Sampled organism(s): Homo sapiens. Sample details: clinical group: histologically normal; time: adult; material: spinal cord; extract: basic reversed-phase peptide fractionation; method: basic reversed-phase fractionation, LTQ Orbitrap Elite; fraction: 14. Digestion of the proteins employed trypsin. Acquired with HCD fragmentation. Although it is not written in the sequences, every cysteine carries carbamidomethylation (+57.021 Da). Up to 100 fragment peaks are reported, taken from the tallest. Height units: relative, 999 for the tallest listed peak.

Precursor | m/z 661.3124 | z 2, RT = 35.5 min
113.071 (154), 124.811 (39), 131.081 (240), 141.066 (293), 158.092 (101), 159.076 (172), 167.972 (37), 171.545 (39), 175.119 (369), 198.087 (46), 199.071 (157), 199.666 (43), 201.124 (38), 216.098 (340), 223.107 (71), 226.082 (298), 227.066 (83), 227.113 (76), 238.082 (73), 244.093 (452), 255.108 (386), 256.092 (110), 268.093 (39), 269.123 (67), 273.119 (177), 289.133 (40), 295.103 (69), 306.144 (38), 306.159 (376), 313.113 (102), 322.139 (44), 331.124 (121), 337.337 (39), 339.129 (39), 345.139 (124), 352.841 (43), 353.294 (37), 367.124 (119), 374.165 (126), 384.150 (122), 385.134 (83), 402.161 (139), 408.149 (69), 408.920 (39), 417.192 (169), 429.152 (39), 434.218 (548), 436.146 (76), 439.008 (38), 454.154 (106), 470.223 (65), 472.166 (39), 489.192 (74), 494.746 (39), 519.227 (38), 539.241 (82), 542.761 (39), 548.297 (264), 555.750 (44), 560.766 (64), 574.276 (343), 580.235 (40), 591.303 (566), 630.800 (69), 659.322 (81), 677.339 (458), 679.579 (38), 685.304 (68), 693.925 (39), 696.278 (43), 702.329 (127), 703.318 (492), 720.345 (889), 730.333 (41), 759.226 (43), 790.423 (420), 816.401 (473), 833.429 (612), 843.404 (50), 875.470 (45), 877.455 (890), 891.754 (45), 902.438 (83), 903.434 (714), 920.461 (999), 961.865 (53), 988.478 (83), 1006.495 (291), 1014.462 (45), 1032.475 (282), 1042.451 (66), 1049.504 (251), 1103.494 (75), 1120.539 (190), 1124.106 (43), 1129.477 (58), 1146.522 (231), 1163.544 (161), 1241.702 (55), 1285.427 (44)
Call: GTNESLER[Deamidated]QMR (75%) / GTNESLERQ[Deamidated]MR (20%)
Localization is not certain.
Observed mass: 1320.610 Da
Fragment matches (best match): 131.081 [a2], 141.066 [b2-H2O], 158.092 [y1-NH3], 159.076 [b2], 175.119 [y1], 198.087 [internal-TN-H2O], 201.124 [internal-SL], 216.098 [internal-TN], 226.082 [internal-NE-H2O], 244.093 [internal-NE], 255.108 [b3-H2O], 256.092 [b3-NH3], 273.119 [b3], 289.133 [y2-NH3], 306.159 [y2], 313.113 [internal-NES-H2O], 331.124 [internal-NES], 345.139 [internal-TNE], 374.165 [a4], 384.150 [b4-H2O], 385.134 [b4-NH3], 402.161 [b4], 417.192 [y3-NH3], 434.218 [y3], 472.166 [b5-NH3], 489.192 [b5], 574.276 [y4-NH3], 591.303 [y4], 702.329 [y5-H2O], 703.318 [y5-NH3], 720.345 [y5], 816.401 [y6-NH3], 833.429 [y6], 903.434 [y7-NH3], 920.461 [y7], 1032.475 [y8-NH3], 1049.504 [y8], 1146.522 [y9-NH3], 1163.544 [y9]